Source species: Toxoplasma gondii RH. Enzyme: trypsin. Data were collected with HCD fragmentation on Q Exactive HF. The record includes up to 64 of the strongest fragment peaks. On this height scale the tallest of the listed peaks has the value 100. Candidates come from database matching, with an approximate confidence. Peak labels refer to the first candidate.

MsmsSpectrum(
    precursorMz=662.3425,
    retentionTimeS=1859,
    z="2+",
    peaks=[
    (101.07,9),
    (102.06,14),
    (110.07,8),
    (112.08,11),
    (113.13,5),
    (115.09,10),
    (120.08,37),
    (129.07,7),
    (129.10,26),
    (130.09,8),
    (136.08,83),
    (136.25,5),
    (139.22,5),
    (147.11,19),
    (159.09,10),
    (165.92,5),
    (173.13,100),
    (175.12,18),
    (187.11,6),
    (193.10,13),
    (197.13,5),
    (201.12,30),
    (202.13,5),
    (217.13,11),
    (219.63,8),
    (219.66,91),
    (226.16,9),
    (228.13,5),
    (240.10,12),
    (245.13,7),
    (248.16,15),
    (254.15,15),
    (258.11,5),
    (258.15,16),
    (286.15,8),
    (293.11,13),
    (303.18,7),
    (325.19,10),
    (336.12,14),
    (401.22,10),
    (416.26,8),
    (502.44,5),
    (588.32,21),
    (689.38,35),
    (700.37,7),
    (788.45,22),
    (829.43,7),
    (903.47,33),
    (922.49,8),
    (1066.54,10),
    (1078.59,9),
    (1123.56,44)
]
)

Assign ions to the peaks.
immonium Q (101.07); immonium Y (136.08); a2 (173.13); y1 (175.12); b2 (201.12); b3 (258.15); y2-17 (286.15); y2 (303.18); int. GYD (336.12); y3 (416.26); y5 (689.38); y6 (788.45); y7 (903.47); y8 (1066.54); y9 (1123.56)

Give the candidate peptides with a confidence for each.
SLGYDVC(cam)ILQR (confidence 99%)

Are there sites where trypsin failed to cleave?
Missed cleavages: none.

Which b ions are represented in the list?
b2 and b3.